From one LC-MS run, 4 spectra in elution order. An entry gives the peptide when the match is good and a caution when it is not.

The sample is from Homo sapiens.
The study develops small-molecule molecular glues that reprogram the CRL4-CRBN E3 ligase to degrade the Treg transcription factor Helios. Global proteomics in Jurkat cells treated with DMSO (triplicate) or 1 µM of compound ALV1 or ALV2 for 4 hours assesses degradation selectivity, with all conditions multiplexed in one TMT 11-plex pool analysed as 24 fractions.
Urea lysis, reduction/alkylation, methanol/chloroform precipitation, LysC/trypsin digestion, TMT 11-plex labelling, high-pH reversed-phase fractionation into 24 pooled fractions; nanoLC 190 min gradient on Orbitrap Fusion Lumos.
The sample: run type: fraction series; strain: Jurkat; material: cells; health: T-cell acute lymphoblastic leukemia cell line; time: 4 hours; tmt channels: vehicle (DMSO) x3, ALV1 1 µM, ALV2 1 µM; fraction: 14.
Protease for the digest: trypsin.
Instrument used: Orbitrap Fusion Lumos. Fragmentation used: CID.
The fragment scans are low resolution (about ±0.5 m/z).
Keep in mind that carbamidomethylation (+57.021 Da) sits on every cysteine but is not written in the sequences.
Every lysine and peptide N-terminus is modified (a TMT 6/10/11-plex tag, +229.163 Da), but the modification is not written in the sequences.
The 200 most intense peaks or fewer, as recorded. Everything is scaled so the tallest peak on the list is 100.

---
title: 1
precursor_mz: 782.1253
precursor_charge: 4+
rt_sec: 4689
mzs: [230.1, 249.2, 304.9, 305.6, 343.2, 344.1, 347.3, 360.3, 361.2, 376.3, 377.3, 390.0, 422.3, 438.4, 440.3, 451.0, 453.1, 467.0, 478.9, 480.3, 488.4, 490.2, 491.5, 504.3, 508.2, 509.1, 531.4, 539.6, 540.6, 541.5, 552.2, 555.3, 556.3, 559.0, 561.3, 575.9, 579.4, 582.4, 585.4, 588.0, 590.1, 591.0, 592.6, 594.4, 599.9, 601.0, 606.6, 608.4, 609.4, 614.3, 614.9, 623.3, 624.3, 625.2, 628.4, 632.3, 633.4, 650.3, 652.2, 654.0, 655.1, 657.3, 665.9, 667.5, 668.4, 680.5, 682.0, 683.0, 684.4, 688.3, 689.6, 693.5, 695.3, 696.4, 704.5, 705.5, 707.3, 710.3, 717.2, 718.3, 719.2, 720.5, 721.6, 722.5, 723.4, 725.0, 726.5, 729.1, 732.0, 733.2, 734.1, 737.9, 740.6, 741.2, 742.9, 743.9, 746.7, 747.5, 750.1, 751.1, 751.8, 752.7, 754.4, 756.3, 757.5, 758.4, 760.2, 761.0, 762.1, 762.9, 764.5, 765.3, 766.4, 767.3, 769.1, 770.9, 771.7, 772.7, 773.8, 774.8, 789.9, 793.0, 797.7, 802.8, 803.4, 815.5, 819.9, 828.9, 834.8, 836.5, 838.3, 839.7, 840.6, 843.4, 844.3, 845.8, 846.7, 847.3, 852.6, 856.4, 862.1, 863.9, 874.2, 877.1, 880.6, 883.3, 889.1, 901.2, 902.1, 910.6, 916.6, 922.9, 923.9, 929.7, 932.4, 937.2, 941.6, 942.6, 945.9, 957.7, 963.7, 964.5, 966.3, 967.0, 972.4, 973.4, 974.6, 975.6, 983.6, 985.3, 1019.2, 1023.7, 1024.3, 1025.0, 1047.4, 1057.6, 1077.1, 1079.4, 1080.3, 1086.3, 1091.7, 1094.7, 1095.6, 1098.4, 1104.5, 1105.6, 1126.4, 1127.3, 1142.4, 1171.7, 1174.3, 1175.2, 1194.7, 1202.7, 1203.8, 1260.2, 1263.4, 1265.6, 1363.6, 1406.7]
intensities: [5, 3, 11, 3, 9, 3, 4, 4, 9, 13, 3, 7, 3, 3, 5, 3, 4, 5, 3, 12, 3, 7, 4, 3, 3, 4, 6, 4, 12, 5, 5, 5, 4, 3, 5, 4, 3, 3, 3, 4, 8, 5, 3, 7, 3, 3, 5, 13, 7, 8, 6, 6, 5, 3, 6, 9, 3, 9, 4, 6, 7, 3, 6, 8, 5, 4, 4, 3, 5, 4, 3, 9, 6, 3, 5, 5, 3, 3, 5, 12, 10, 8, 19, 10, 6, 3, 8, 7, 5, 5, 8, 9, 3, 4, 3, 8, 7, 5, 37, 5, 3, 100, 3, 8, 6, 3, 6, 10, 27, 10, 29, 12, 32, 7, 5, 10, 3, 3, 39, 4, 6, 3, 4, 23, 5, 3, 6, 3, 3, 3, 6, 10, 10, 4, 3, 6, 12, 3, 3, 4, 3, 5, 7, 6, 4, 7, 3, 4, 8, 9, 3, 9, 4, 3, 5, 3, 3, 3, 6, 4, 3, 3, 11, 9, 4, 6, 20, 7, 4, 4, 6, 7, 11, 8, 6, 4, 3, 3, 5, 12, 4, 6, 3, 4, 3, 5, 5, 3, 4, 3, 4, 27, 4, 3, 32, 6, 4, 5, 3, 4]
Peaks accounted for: none
Peptide: no reliable match

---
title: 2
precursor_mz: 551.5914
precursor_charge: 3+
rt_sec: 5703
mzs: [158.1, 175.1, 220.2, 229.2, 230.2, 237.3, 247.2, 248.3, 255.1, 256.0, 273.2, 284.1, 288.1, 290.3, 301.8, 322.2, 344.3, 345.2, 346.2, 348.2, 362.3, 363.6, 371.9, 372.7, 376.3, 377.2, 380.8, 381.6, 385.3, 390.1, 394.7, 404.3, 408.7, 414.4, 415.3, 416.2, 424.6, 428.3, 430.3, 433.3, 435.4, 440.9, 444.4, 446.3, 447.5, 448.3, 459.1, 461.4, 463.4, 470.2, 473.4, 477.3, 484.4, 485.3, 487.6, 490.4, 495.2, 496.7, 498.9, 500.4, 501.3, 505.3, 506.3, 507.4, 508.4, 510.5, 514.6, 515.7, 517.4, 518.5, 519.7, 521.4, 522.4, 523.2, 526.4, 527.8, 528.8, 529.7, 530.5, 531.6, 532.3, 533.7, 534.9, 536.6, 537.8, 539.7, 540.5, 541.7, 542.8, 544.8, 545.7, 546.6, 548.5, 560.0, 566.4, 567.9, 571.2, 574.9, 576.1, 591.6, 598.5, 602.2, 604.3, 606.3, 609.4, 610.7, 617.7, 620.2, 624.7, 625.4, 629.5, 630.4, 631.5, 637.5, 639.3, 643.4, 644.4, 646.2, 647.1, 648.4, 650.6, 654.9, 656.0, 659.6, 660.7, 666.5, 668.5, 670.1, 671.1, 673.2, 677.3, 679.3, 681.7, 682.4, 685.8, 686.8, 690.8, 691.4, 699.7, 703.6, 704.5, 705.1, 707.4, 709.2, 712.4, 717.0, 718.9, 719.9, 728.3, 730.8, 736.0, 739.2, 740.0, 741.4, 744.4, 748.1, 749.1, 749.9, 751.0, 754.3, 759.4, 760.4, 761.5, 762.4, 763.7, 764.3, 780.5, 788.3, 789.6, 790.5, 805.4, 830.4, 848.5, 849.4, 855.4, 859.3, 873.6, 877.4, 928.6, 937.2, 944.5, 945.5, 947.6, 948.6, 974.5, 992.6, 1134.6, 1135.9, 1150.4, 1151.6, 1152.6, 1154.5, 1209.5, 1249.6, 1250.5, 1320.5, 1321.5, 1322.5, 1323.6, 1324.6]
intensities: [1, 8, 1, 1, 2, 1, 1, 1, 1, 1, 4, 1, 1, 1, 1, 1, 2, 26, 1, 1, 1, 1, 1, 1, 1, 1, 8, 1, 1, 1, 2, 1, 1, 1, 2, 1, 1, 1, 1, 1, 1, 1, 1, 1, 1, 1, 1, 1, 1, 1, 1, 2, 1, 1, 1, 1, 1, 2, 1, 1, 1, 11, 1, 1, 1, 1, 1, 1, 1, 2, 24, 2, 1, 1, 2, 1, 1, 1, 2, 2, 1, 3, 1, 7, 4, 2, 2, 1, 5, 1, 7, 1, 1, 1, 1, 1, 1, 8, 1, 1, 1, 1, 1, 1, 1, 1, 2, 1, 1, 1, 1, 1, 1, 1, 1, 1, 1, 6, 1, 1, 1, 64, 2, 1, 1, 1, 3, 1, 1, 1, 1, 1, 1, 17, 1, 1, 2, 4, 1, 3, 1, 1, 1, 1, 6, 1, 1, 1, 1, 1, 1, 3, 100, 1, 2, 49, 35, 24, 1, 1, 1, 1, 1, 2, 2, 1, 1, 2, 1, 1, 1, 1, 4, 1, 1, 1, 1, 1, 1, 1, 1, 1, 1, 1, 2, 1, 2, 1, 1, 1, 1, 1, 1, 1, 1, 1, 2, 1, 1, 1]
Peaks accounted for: none
Peptide: unidentified

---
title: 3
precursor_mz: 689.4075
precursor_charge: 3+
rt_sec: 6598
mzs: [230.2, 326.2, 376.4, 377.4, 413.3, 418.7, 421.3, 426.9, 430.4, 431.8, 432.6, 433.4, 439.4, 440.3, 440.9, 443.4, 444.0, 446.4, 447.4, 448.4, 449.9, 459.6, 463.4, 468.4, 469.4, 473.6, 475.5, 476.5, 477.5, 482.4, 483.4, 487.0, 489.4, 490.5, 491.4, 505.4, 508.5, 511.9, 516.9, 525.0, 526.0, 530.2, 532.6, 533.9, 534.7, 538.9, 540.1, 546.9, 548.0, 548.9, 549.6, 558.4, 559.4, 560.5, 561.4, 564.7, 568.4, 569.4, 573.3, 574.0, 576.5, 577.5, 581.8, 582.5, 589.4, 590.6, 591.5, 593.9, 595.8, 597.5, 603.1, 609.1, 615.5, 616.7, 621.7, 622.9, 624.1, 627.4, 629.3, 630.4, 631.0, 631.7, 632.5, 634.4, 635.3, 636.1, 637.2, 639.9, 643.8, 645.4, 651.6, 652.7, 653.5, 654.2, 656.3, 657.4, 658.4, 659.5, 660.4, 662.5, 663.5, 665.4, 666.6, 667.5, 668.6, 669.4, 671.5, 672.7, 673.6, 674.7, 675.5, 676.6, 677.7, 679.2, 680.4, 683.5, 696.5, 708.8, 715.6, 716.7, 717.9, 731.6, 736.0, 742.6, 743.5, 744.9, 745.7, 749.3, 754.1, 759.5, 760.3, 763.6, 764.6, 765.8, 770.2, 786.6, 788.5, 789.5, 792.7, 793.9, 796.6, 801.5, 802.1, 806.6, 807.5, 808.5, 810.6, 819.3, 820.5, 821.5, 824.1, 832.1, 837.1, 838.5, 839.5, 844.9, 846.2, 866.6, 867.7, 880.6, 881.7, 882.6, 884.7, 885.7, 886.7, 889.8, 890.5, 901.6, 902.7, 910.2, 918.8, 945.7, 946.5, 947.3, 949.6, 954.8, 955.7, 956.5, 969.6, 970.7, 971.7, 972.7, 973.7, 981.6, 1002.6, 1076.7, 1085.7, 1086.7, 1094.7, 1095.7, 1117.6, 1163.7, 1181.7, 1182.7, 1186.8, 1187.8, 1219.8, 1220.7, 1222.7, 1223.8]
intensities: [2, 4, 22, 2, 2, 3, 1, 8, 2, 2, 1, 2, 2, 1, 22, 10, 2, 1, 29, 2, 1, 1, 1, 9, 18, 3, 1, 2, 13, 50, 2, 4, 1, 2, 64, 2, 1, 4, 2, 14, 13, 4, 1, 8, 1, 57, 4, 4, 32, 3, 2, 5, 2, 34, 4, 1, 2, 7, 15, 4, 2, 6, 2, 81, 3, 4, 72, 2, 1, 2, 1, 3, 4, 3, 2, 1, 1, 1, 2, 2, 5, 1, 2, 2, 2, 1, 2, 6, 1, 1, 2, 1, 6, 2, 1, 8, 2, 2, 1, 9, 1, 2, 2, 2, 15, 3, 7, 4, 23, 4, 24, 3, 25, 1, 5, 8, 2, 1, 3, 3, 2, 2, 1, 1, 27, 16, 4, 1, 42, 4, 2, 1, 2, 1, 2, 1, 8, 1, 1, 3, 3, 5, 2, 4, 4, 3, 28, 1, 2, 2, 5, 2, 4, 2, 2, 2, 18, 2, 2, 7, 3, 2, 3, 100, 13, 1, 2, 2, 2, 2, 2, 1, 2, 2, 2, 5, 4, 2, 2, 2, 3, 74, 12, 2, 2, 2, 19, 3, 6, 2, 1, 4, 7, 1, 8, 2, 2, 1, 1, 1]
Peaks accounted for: none
Peptide: unidentified

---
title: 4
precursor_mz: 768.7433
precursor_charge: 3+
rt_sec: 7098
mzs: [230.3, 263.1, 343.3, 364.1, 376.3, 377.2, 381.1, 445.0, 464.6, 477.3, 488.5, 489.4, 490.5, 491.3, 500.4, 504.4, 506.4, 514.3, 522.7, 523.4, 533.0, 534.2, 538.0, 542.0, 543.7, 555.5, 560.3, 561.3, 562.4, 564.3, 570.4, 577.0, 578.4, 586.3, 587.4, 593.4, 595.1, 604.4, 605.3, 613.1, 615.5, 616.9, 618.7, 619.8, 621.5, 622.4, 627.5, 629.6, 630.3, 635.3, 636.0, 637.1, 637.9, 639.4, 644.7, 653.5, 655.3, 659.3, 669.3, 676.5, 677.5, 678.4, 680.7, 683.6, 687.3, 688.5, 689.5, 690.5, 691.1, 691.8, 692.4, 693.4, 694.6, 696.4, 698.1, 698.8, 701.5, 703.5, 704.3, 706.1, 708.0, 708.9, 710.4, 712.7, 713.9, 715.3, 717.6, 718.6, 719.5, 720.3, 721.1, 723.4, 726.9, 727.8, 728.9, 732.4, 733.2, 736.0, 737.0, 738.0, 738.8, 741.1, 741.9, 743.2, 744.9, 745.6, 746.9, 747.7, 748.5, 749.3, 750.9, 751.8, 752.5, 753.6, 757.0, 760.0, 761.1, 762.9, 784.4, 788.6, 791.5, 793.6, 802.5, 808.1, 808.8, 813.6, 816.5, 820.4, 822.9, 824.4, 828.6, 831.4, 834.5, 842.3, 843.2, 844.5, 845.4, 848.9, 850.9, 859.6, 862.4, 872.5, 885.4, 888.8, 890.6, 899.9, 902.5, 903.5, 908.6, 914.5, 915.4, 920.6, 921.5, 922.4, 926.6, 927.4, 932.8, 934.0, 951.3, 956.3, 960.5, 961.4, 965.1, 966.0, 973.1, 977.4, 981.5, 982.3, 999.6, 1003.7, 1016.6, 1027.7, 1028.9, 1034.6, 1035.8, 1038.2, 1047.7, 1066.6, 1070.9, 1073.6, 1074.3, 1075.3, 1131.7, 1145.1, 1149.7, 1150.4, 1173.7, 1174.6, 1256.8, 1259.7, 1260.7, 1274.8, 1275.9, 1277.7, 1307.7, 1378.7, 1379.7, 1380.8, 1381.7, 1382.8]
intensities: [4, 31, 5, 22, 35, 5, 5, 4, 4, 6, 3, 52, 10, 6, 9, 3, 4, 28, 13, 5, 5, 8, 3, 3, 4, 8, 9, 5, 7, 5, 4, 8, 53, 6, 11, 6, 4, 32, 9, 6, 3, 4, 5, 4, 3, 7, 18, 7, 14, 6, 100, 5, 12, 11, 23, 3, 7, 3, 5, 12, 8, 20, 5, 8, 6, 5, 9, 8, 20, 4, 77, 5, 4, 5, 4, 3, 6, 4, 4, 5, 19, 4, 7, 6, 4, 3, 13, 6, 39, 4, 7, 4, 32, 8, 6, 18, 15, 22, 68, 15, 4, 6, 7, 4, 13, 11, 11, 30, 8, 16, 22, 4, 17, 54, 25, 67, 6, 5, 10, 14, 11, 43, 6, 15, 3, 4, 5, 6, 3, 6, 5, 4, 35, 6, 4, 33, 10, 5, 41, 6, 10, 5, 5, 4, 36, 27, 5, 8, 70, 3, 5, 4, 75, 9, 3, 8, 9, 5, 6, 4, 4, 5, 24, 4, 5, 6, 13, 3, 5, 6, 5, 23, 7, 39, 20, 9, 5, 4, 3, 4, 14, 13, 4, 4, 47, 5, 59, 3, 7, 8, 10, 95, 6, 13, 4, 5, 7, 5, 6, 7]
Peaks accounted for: none
Peptide: none found